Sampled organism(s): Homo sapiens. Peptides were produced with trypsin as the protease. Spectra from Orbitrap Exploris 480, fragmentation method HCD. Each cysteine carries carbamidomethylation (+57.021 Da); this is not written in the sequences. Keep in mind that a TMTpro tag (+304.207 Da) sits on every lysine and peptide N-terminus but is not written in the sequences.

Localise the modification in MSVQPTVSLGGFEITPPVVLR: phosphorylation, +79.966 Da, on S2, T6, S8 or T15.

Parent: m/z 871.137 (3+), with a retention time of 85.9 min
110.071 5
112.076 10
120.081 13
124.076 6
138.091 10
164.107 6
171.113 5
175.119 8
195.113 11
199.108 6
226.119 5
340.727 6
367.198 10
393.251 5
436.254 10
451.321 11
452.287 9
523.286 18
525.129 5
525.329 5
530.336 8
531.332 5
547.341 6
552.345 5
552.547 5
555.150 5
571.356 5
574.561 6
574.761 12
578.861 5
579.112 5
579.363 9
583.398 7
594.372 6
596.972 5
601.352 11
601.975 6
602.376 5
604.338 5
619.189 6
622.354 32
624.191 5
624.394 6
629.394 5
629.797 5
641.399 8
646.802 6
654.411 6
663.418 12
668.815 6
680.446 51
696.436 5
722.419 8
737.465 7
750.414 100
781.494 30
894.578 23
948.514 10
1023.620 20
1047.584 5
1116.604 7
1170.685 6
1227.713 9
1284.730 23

Placement on S8 fits b(6) at 948.514 and b(7) at 1047.584; placement on T6 does not. Agreement with b(2) at 523.286, b(3) at 622.354 and b(4) at 750.414 is found for S8 but not for S2. A modification at S8 accounts for y(7) at 781.494, y(8) at 894.578 and y(12) at 1284.730, whereas one at T15 does not. Site: S8. Peptide: MSVQPTVS[Phospho]LGGFEITPPVVLR.

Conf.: near certain
Labelled peaks:
120.081  F immonium
171.113  int LG
175.119  y(1)
195.113  int PP
199.108  int PT
226.119  int QP
340.727  y(6)++
393.251  int PPVV
436.254  b(1)
523.286  b(2)
583.398  y(5)
622.354  b(3)
663.418  y(6)-NH3
680.446  y(6)
722.419  a(4)
750.414  b(4)
781.494  y(7)
894.578  y(8)
948.514  b(6)
1023.620  y(9)
1047.584  b(7)
1116.604  b(8)-H3PO4
1170.685  y(10)
1227.713  y(11)
1284.730  y(12)